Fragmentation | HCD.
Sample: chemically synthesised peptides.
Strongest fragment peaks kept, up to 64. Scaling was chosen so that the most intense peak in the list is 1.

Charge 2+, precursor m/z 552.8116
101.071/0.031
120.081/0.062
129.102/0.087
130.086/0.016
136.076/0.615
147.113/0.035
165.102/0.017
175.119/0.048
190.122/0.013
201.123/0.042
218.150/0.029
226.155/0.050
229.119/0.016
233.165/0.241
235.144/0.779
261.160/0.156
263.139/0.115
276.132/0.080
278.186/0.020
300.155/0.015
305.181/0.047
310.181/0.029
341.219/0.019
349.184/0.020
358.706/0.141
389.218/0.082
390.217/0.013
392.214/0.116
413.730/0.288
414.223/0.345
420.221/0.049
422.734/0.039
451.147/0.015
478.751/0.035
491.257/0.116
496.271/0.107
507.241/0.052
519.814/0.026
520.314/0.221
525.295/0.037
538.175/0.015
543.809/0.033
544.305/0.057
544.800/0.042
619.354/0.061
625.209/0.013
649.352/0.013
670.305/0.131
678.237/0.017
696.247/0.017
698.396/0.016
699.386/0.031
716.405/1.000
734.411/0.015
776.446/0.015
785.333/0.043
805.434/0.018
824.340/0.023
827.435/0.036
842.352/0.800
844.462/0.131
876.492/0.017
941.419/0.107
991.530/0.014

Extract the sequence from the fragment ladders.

Charge 2+ and m/z 552.8116 put the neutral mass of the precursor at 1103.609 Da.

y ladder, starting at 19.018 for water plus a proton, read from the C-terminus:
y1 175.119: +156.101 = R
y3 349.184: +174.065 = a mass that would fit S + S
y4 420.221: +71.037 = A
y5 491.257: +71.036 = A
y6 619.354: +128.097 = K
y7 716.405: +97.051 = P
y8 844.462: +128.057 = Q
y9 991.530: +147.068 = F
Between the last y ion and the whole peptide (MH+): 113.09 = L/I

The b ladder begins at 1.007 (a proton) and is read from the N-terminus:
b2 261.160: +260.153 = a gap, perhaps F + L/I
b3 389.218: +128.058 = Q

Partial sequence: LFQPKAA<174.065>R. Each L may be isoleucine.

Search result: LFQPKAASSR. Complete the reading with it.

174.065 Da is SS, whose residues add up to 174.064.
The whole peptide comes to 1103.609 Da, against 1103.609 measured.

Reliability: confident
Peak labels: [(716.405, "y7"), (414.223, "y8-NH3++"), (413.730, "b8-NH3++"), (233.165, "a2"), (261.160, "b2"), (358.706, "y7++"), (844.462, "y8"), (491.257, "y5"), (496.271, "y9++"), (389.218, "b3"), (276.132, "int FQ"), (120.081, "immonium F"), (619.354, "y6"), (226.155, "int PK"), (420.221, "y4"), (175.119, "y1"), (422.734, "y8++"), (827.435, "y8-NH3"), (543.809, "precursor-H2O++"), (101.071, "immonium Q"), (699.386, "y7-NH3"), (310.181, "y6++"), (349.184, "y3"), (698.396, "y7-H2O"), (991.530, "y9")]